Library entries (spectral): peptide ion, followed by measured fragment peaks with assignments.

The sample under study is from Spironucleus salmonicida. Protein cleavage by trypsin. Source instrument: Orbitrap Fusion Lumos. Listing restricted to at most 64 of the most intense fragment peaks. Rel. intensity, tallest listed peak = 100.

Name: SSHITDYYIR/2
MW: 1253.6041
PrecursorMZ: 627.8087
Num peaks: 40
122.081 6
136.075 6 immonium Y
145.463 3
154.858 3
175.118 6 y1
175.627 4
190.545 4
223.155 9 internal-HI-CO
225.097 5 internal-SH
251.149 7 internal-HI
264.109 6
276.108 10
294.119 19 b3-H2O
312.129 43 b3
332.779 5
336.390 5
425.211 8 b4
461.874 7
469.810 39
472.620 10
480.800 7
496.471 6
496.514 6
515.207 27
516.064 19
526.593 76
526.637 22
530.997 7
540.776 25 y8^2+
559.129 8
559.174 23
614.328 30 y4
636.806 8
701.512 6
729.352 10 y5
730.355 10
830.401 100 y6
943.485 81 y7
973.036 8
973.349 6
Posterior probability: 0.99

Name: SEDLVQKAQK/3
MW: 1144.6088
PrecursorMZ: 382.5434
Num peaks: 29
126.055 9
129.102 23 y1-H2O
130.086 22 y1-NH3
147.112 15 y1
154.050 24
171.076 18
189.086 64 a2
201.123 91 internal-DL-CO
225.327 11
229.118 23 internal-DL
245.032 18
245.076 16 internal-ED
261.997 25
262.579 11
299.139 12
319.863 12
332.108 22 b3
346.207 58 y3
351.168 13
421.806 13
465.273 18 y8^2+
474.302 24 y4
494.939 14
494.972 16
584.349 23
585.334 60 y5-NH3
602.360 100 y5
701.430 95 y6
969.899 25
Posterior probability: 0.99

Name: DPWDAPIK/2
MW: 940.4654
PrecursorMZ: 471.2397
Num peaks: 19
120.080 19
122.077 8
122.081 100
122.085 10
129.102 39 y1-H2O
159.091 12 immonium W
175.118 12
185.091 20 a2
213.087 9 b2
241.475 8
323.145 11
357.248 19 y3
413.726 14 y7^2+
454.204 34
543.311 46 y5
619.766 11
729.388 59 y6
947.558 16
972.994 13
Posterior probability: 0.99